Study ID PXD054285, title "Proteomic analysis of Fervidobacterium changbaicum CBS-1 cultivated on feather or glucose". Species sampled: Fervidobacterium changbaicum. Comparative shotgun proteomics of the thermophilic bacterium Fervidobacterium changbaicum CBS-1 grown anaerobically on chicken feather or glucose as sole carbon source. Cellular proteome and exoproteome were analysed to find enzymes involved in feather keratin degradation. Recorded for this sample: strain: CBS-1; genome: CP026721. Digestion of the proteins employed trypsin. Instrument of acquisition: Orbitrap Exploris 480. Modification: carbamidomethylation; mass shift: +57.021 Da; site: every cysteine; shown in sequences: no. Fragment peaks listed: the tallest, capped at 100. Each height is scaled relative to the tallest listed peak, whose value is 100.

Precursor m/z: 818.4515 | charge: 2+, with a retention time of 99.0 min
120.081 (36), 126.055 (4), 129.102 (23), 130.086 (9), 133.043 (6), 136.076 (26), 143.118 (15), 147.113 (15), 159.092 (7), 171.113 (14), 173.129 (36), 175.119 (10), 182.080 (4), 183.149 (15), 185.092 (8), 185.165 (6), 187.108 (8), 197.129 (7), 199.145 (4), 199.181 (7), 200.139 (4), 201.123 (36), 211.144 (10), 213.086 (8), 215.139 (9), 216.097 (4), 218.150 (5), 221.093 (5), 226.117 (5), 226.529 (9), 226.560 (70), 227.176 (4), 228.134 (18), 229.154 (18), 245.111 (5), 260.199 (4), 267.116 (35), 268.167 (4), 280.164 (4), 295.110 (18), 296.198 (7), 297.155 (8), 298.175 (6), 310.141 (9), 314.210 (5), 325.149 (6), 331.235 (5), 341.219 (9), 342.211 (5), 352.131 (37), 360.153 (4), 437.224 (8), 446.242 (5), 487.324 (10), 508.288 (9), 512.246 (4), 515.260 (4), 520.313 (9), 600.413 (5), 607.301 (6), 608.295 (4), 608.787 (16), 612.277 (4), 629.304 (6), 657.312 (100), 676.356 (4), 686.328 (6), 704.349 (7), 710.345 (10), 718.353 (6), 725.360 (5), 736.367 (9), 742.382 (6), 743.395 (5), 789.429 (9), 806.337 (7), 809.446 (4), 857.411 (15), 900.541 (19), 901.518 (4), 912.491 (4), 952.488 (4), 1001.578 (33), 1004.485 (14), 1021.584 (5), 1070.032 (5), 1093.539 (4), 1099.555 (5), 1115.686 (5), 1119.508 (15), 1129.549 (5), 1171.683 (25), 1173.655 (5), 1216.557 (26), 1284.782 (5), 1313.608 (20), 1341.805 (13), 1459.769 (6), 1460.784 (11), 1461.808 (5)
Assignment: MYGLGITGGWINLIK - 99%
PTMs: none | Molecular formula: C77H122N18O19S | Monoisotopic mass: 1634.8854 Da | Mass error: +1.8 ppm | Matched intensity: 29% | Cleavages seen: 9 of 14 | Protein: YeeE/YedE family protein (CBS1_01885, A0ABX5QQ89) | Protein positions: 216-230 | Taxon: Fervidobacterium changbaicum | Neutral mass: 1634.888 Da | Order not fixed by the main ion series: M1-Y2, G5-I6, G8-W10, N12-L13
Fragment assignments: 129.10 (y1-H2O) | 130.09 (y1-NH3) | 136.08 (imm Y) | 147.11 (y1) | 159.09 (imm W) | 216.10 (int(TGG)) | 228.13 (int(GLG)) | 260.20 (y2) | 267.12 (a2) | 295.11 (b2) | 341.22 (int(INL)) | 352.13 (b3) | 487.32 (y4) | 600.41 (y5) | 718.35 (b7-H2O) | 736.37 (b7) | 809.45 (precursor-H2O++) | 900.54 (y8) | 1001.58 (y9) | 1171.68 (y11) | 1284.78 (y12) | 1341.81 (y13)